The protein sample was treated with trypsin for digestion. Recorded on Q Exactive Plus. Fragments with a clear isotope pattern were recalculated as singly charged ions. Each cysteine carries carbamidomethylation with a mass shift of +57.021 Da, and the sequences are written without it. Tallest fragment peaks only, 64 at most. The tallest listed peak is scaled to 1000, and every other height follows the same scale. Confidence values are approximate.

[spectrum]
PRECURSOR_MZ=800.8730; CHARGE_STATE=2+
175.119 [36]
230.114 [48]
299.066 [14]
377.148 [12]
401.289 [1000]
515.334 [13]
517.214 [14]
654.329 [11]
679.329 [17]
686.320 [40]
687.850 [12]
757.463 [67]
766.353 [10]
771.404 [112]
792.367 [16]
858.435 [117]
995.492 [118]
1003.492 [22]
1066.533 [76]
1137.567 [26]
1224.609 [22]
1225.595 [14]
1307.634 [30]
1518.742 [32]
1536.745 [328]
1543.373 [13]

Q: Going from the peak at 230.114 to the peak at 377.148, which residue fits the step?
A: A difference of 147.034 is observed; it matches methionine (M) with oxidation, residue mass 147.035.

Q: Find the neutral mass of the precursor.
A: Take the m/z, subtract 1.00728, multiply what remains by 2, and you get 1599.731 Da.

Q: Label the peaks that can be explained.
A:
995.49: y8
858.44: y7
771.40: y6
1066.53: y9
230.11: b2
686.32: y12(2+)
175.12: y1
1307.63: y12-CH4SO
1137.57: y10
1224.61: y11
792.37: prec-NH3(2+)
517.21: b5-H2O
377.15: b3
766.35: b8-CH4SO

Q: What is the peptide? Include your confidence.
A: TQM[Oxidation]SAAHSPEQIER (99%)